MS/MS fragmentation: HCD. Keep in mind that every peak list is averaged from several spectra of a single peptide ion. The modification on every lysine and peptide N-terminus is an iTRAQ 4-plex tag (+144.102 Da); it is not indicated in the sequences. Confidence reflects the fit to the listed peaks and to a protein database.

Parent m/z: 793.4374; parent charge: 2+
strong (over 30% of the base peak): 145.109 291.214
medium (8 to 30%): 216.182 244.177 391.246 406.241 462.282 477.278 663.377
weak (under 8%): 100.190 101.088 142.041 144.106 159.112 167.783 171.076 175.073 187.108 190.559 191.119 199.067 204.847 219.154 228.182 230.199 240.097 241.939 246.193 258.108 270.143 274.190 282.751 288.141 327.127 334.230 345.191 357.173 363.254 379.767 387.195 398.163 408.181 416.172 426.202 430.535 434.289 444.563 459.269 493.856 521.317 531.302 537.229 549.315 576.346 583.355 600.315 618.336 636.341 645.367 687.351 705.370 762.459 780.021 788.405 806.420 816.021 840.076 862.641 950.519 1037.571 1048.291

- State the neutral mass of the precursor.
  1584.860 Da, found by subtracting 1.00728 from the m/z and multiplying the difference by 2.

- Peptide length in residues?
  Residue count: 13.

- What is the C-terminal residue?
  K, lysine.

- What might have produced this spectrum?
  1. VFASSSTVSVADK (99%)

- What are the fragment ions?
  tag ion: 145.109
y1: 291.214
b1: 244.177
a1: 216.182
y3: 477.278
b3: 462.282
y2: 406.241
y5: 663.377
b2: 391.246
y4: 576.346
b4-H2O: 531.302
b4: 549.315
b5-H2O: 618.336
a3: 434.289
b6-H2O: 705.370
y3-H2O: 459.269
b7-H2O: 806.420
b5: 636.341
int(VS-CO): 159.112
a2: 363.254
int(VS): 187.108
a4: 521.317
y8: 950.519
y5-H2O: 645.367
y1-NH3: 274.190
int(SS): 175.073

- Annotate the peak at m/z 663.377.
  The peak at m/z 663.377 is assigned to y5, which represents the last 5 residues (SVADK), charge 1+.

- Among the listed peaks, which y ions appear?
  y1, y2, y3, y4, y5 and y8.

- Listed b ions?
  b1, b2, b3, b4 and b5.

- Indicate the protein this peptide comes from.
  Probable plastid-lipid-associated protein 1, chloroplastic (PAP1, O81439), residues 71 to 83.